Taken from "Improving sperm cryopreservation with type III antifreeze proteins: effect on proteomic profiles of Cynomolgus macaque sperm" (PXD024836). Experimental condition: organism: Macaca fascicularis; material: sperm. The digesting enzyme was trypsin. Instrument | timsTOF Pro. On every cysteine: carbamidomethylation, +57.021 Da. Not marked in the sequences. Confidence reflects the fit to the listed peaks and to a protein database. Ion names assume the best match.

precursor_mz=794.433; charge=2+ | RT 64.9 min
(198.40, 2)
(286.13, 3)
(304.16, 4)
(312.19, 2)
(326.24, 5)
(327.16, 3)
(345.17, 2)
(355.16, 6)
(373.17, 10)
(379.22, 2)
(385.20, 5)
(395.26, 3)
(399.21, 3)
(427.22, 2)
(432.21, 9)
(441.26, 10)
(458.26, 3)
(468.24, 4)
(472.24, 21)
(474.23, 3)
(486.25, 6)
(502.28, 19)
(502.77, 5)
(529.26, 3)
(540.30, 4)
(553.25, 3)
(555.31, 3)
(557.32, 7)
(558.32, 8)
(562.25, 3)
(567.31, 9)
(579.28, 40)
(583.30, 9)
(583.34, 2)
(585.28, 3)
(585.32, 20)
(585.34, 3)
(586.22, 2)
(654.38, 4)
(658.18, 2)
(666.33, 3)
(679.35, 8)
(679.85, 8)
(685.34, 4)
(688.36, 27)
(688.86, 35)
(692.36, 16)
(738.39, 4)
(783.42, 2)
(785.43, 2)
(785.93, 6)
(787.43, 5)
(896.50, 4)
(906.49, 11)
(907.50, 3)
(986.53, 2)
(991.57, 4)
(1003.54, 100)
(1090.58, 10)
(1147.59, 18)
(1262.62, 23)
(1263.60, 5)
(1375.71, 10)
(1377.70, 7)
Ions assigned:
| m/z | ion |
|---|---|
| 304.16 | y2 |
| 432.21 | y3 |
| 579.28 | y4 |
| 692.36 | y5 |
| 906.49 | y7 |
| 1003.54 | y8 |
| 502.28 | y8^2 |
| 1090.58 | y9 |
| 1147.59 | y10 |
| 1262.62 | y11 |
| 1375.71 | y12 |
| 688.36 | y12^2 |
| 326.24 | b3 |
| 441.26 | b4 |
| 585.32 | b6 |
| 896.50 | b9 |
| 562.25 | y4-17 |
| 986.53 | y8-17 |
| 679.35 | y12-18^2 |
| 679.85 | y12-17^2 |
| 567.31 | b6-18 |
| 991.57 | b10-18 |
| 557.32 | a6 |
| 785.43 | precursor-18^2 |
| 785.93 | precursor-17^2 |
| 312.19 | internal-PIT |
| 373.17 | internal-IN(+0.98)GS |
| 385.20 | internal-VIN(+0.98)G |
| 688.86 | y12^2 iso1 |
Peptide call: LVIN(+0.98)GSPITIFQER
How sure: confident
Formula: C72H118N18O22
Theoretical neutral mass: 1586.8668 Da
Explained intensity: 74%
Bond coverage: 10 of 13
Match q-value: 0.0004
Measured neutral mass: 1586.851 Da